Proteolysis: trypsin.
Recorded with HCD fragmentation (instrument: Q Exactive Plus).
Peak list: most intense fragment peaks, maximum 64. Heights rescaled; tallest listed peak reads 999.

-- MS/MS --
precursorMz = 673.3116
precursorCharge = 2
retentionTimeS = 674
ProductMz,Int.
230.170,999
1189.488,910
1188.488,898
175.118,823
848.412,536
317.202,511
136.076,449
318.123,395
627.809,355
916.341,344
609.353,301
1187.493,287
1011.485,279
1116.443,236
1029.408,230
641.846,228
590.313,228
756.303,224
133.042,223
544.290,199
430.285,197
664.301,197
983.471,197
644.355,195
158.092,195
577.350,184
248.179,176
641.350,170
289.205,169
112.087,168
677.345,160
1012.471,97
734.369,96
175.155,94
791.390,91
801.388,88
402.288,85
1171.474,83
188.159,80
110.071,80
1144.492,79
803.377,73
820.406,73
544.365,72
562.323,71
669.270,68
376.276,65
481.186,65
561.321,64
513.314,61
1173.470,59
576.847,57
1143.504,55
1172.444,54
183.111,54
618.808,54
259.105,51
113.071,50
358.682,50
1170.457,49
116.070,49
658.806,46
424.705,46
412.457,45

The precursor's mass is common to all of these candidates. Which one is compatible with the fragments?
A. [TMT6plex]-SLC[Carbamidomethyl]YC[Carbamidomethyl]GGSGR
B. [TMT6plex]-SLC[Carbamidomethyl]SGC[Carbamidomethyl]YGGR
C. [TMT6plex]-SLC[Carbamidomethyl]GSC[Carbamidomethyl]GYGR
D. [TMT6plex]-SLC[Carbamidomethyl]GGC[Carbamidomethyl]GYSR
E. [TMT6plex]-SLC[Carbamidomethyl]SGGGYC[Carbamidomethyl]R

The answer is [TMT6plex]-SLC[Carbamidomethyl]SGGGYC[Carbamidomethyl]R, option E. Per candidate, the matched b and y ions number 7 for A, 10 for B, 8 for C, 7 for D and 13 for E.

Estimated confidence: 99%
Explained peaks:
112.09,Imm-R-NH3
133.04,Imm-C(cam)
136.08,Imm-Y
158.09,y1-NH3+
175.12,y1+
230.17,whole tag
259.11,SGGG internal
289.21,a1+
317.20,b1+
318.12,y2-NH3+
402.29,a2+
430.29,b2+
481.19,y3-NH3+
562.32,a3+
590.31,b3+
664.30,precursor-H2O++
669.27,y6+
677.35,b4+
734.37,b5+
756.30,y7+
791.39,b6+
848.41,b7+
916.34,y8+
1011.49,b8+
1029.41,y9+